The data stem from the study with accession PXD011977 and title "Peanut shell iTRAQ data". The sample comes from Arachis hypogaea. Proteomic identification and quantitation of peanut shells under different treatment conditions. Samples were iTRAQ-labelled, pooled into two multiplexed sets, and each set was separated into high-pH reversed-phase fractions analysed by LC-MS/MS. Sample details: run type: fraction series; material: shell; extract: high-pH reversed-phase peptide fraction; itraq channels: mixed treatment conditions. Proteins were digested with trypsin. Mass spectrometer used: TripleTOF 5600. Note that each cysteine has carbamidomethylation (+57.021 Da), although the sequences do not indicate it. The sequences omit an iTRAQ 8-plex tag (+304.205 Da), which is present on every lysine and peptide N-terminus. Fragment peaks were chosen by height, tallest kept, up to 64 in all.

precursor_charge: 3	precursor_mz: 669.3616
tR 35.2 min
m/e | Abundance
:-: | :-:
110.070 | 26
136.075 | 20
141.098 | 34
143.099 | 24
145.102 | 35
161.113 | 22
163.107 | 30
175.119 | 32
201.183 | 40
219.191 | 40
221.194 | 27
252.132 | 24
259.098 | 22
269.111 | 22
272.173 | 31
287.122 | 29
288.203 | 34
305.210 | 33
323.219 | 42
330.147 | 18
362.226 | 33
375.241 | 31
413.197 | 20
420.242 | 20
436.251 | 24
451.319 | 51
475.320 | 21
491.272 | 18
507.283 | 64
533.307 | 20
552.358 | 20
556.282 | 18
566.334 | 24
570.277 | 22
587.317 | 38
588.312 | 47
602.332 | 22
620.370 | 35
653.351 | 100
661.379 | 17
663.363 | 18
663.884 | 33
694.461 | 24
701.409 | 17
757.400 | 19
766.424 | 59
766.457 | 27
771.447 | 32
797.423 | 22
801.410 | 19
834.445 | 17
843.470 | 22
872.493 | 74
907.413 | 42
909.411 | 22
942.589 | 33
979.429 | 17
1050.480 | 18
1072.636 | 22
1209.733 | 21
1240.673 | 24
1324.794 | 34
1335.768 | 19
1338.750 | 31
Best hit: GYQLPATVTALPDVTR
Estimated probability: 0.90
Calculated monoisotopic mass: 2005.1151 Da
Error: -26.0 ppm
Bond coverage: 7 of 15
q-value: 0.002
Interpreted peaks: Y immonium 136.08 | y1 175.12 | y3 375.24 | b2-H2O 507.28 | y5-NH3 570.28 | y5 587.32 | b3 653.35 | precursor-H2O^3+ 663.36 | y7 771.45 | y8 872.49 | y12 1240.67 | y13-H2O 1335.77